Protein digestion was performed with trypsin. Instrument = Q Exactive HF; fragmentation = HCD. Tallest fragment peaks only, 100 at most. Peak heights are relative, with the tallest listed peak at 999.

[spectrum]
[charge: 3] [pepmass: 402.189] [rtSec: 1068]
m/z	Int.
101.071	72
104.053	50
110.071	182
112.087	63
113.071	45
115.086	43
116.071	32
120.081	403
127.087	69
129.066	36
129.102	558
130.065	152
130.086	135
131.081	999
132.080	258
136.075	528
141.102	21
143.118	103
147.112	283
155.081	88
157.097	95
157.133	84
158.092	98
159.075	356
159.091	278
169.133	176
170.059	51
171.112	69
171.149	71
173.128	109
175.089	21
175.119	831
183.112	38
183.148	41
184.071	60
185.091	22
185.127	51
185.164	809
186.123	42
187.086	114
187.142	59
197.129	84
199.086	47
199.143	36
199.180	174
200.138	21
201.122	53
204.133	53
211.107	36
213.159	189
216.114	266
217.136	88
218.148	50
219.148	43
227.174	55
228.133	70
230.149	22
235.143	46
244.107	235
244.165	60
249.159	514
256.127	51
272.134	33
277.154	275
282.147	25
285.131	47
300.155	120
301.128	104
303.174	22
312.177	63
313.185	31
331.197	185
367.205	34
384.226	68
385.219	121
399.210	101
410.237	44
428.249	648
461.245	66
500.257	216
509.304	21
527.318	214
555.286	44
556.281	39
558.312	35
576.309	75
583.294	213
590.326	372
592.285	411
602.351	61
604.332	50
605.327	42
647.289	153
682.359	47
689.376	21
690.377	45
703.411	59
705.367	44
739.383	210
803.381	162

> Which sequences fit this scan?
SAGWGVM[Oxidation]TSHR, 0.99

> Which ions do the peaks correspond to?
{"104.053": "imm M", "110.071": "imm H", "112.087": "imm R-NH3", "131.081": "a2", "158.092": "y1-NH3", "159.075": "b2", "159.091": "imm W", "175.119": "y1", "301.128": "int. GWG", "312.177": "y2", "399.210": "y3", "500.257": "y4", "583.294": "y5-CH4SO", "647.289": "y5", "682.359": "y6-CH4SO", "739.383": "y7-CH4SO", "803.381": "y7"}

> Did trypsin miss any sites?
None were missed.

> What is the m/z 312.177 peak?
What appears at m/z 312.177 is y2, namely the last 2 residues (HR), charge 1+.

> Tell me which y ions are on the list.
y1, y2, y3, y4, y5 and y7.